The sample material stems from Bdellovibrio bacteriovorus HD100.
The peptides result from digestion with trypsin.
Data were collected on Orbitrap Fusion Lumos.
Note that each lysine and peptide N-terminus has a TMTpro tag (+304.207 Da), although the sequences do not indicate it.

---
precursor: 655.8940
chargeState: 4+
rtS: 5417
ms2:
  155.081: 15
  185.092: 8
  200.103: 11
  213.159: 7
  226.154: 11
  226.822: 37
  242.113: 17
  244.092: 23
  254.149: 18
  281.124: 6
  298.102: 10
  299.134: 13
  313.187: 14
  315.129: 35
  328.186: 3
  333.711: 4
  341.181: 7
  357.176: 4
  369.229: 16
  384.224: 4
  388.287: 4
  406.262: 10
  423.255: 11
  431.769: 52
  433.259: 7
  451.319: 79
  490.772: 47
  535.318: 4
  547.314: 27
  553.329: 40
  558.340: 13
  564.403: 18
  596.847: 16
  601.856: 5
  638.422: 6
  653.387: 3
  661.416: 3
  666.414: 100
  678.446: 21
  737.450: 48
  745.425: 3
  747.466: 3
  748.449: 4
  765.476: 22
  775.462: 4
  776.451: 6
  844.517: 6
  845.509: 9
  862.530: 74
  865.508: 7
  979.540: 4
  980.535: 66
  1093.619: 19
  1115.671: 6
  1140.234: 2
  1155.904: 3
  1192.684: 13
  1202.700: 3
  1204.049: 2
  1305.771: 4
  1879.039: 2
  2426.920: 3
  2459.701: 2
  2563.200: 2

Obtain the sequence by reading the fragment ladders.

A precursor at m/z 655.8940 with charge 4+ means a neutral mass of 2619.547 Da.

y ladder, starting at 19.018 for water plus a proton, read from the C-terminus:
y1 451.319: +432.301 = K(+304.21)
y2 564.403: +113.084 = L/I
y3 678.446: +114.043 = N
y4 765.476: +87.030 = S
y5 862.530: +97.054 = P
y ion 1115.671: +253.141 = a gap consistent with P + R
y ion 1202.700: +87.029 = S
Beyond the last y ion, up to the whole peptide (MH+): 1417.85 = an unread stretch

b ladder, read from the N-terminal end, beginning with a proton (1.007):
b1 406.262: +405.255 = T with the terminal +304.21
b2 553.329: +147.067 = F
b3 666.414: +113.085 = L/I
b4 737.450: +71.036 = A
b5 865.508: +128.058 = Q
b6 980.535: +115.027 = D
b7 1093.619: +113.084 = L/I
b8 1192.684: +99.065 = V
b9 1305.771: +113.087 = L/I

From b 1305.771, y 1202.700 and the neutral mass: 113.09 = L/I

Partial sequence: TFLAQDLVLLS<253.141>PSNLK. L stands for leucine or isoleucine, which have the same mass.

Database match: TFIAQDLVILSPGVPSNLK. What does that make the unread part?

PGV accounts for the 253.141 gap (calc. 253.143).
Peptide mass: 2619.550 Da (calculated).

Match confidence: 99%
Assigned peaks:
155.081,int. PG
185.092,int. SP
200.103,int. AQ
213.159,int. LV
242.113,int. SPG
244.092,int. QD
254.149,int. PGV
281.124,int. PSN-18
299.134,int. PSN
313.187,int. IAQ
315.129,int. AQD
328.186,int. DLV
341.181,int. SPGV
357.176,int. QDL
406.262,b1
423.255,y5-17^2
431.769,y5^2
451.319,y1
535.318,b2-18
553.329,b2
558.340,y8^2
564.403,y2
601.856,y9^2
638.422,a3
661.416,y3-17
666.414,b3
678.446,y3
737.450,b4
747.466,y4-18
748.449,y4-17
765.476,y4
844.517,y5-18
845.509,y5-17
862.530,y5
865.508,b5
980.535,b6
1093.619,b7
1115.671,y8
1192.684,b8
1202.700,y9
1305.771,b9